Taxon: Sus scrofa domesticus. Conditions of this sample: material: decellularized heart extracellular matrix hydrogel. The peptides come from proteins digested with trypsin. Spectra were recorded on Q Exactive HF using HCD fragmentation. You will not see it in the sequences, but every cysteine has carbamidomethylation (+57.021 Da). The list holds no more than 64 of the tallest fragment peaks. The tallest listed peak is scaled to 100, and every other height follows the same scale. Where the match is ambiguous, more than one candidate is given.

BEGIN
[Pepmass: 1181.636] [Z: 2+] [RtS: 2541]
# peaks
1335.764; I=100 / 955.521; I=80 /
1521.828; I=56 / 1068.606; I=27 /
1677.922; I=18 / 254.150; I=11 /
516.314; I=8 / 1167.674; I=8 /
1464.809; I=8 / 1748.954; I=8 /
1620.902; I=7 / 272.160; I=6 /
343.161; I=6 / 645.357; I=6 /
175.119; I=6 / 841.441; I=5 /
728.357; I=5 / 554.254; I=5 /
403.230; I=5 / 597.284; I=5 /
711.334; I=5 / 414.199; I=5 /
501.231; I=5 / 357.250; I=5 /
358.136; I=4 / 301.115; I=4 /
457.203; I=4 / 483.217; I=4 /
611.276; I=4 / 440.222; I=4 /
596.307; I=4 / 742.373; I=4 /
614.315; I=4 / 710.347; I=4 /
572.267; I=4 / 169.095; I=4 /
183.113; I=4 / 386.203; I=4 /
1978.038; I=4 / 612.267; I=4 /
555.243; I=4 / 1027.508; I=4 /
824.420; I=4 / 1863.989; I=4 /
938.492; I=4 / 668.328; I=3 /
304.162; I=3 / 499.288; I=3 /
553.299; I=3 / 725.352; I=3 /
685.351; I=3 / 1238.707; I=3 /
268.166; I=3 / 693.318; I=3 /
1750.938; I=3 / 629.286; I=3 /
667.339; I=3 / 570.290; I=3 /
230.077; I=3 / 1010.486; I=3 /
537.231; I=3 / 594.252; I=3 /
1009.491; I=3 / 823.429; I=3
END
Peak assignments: 175.119 y1 +R, 304.162 y2 +E, 403.230 y3 +V, 516.314 y4 +I, 645.357 y5 +E, 955.521 y8 +PNV, 1068.606 y9 +I, 1167.674 y10 +V, 1238.707 y11 +A, 1335.764 y12 +P, 1464.809 y13 +E, 1521.828 y14 +G, 1620.902 y15 +V, 1677.922 y16 +G, 1748.954 y17 +A, 1863.989 y18 +D, 1978.038 y19 +N, 272.160 b3 +ISA, 499.288 b5 +IN, 614.315 b6 +D, 685.351 b7 +A, 742.373 b8 +G, 841.441 b9 +V, 1027.508 b11 +GE, 386.203 y3-NH3, 938.492 y8-NH3, 183.113 b2-H2O, 254.150 b3-H2O, 596.307 b6-H2O, 597.284 b6-NH3, 667.339 b7-H2O, 668.328 b7-NH3, 725.352 b8-NH3, 823.429 b9-H2O, 824.420 b9-NH3, 1009.491 b11-H2O, 1010.486 b11-NH3, 230.077 internal-ND, 268.166 internal-PAV, 301.115 internal-NDA, 343.161 internal-IND, 358.136 internal-NDAG, 414.199 internal-AIND, 553.299 internal-PNVEI
ID: ISAINDAGVGEPAVIPNVEIVER
Chance of being right: 99%
Alternatives: n/a
Modified residues: none
Monoisotopic mass: 2361.2540 Da
Share of listed intensity explained: 85%
Backbone bonds with an ion: 18 of 22